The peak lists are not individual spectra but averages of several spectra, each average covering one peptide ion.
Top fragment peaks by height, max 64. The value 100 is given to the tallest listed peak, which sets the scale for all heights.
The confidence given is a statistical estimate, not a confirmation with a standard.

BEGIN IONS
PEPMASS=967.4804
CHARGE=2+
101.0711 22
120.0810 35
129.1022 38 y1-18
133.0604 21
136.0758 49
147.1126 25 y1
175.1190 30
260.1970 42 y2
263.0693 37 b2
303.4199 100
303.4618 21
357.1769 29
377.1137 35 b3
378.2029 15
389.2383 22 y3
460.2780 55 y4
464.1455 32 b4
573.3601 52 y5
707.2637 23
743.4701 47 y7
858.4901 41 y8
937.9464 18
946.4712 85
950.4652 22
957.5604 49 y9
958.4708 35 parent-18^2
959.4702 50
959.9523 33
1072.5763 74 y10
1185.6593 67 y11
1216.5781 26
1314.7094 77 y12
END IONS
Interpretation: M[+15.9949]DNSRELDVDGIIAEIK (confident, 99%)
Modified residues: oxidation on M1
Elemental formula: C80H136N22O31S
Explained intensity: 56%
Bond coverage: 14 of 16
Stretches of unproven order: M1-D2, G11-I12

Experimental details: The sample material stems from Escherichia coli. Fragmentation mode: HCD.